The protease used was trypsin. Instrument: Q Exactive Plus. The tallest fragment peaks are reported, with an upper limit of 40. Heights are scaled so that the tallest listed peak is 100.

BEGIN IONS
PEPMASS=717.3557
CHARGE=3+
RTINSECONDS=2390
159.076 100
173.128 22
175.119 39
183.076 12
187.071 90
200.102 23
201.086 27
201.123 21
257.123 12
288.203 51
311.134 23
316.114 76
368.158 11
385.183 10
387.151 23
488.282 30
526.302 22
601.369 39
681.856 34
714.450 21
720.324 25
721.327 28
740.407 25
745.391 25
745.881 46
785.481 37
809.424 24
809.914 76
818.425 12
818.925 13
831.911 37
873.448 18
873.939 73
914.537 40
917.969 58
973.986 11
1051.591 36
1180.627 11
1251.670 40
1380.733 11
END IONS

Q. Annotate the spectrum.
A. y1 +R at 175.119, y2 +L at 288.203, y4 +AE at 488.282, y5 +I at 601.369, y6 +L at 714.450, y7 +A at 785.481, y8 +E at 914.537, y9 +H at 1051.591, y9^2 at 526.302, y10 +E at 1180.627, y11 +A at 1251.670, y14^2 +QQQ at 818.425, y16^2 +AQ at 917.969, b2 +DA at 187.071, b3 +E at 316.114, b4 +A at 387.151, y12-NH3^2 at 681.856, y13-H2O^2 at 745.391, y13-NH3^2 at 745.881, y14-H2O^2 at 809.424, y14-NH3^2 at 809.914, y15-H2O^2 at 873.448, y15-NH3^2 at 873.939, y17-NH3^2 at 973.986, a2 at 159.076, internal-AE-H2O at 183.076, internal-AQ at 200.102, internal-AE at 201.086, internal-QQ at 257.123, internal-QQQ at 385.183, y14^2+i at 818.925

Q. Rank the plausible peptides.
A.
  DAEAQQQQAEHEALIAELR 99%

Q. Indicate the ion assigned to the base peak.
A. For m/z 159.076, the assignment is a2: the first 2 residues (DA), charge 1+, minus CO.

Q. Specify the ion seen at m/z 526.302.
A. The ion y9^2 gives the peak at m/z 526.302; it corresponds to the last 9 residues (HEALIAELR), charge 2+.